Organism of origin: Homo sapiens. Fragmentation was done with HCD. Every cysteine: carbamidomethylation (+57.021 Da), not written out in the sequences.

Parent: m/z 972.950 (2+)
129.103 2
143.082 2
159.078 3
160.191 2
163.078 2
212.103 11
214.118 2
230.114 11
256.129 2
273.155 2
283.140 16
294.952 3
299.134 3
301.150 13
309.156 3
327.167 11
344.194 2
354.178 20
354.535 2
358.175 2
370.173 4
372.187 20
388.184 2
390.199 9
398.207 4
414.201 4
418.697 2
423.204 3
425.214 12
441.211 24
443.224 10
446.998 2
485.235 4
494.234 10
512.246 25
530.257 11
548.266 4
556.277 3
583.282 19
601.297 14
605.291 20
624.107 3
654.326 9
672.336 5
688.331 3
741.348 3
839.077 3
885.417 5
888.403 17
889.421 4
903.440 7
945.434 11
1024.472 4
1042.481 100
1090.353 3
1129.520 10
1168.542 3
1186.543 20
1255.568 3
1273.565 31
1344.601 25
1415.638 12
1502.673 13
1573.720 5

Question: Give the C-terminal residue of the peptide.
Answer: Lysine, symbol K.

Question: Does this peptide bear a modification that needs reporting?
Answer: No, none to report.

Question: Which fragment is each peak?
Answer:
y1-H2O 129.10
int(AA) 143.08
b2 159.08
b3-H2O 212.10
int(AAA) 214.12
b3 230.11
a4 273.16
b4-H2O 283.14
int(GSPG) 299.13
b4 301.15
int(PGPG) 309.16
a5 344.19
b5-H2O 354.18
b5 372.19
y4 390.20
b6-H2O 425.21
b6 443.22
b7-H2O 512.25
b7 530.26
y6 548.27
b8-H2O 583.28
b8 601.30
y7 605.29
b9-H2O 654.33
b9 672.34
b10-H2O 741.35
b12-H2O 885.42
y10 888.40
y11 945.43
y12-H2O 1024.47
y12 1042.48
y13 1129.52
y14-H2O 1168.54
y14 1186.54
y15-H2O 1255.57
y15 1273.57
y16 1344.60
y17 1415.64
y18 1502.67
y19 1573.72

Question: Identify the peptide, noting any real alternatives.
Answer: ASAAAASAASGSPGPGEGSAGGEK
ID confidence: confident, 99%
Lower-ranked matches: n/a

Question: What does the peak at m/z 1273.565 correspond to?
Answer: You are looking at y15 at m/z 1273.565, which corresponds to the last 15 residues (SGSPGPGEGSAGGEK), charge 1+.

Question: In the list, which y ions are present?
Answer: y4, y6, y7, y10, y11, y12, y13, y14, y15, y16, y17, y18 and y19.

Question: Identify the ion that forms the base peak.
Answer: For m/z 1042.481, the assignment is y12: the last 12 residues (PGPGEGSAGGEK), charge 1+.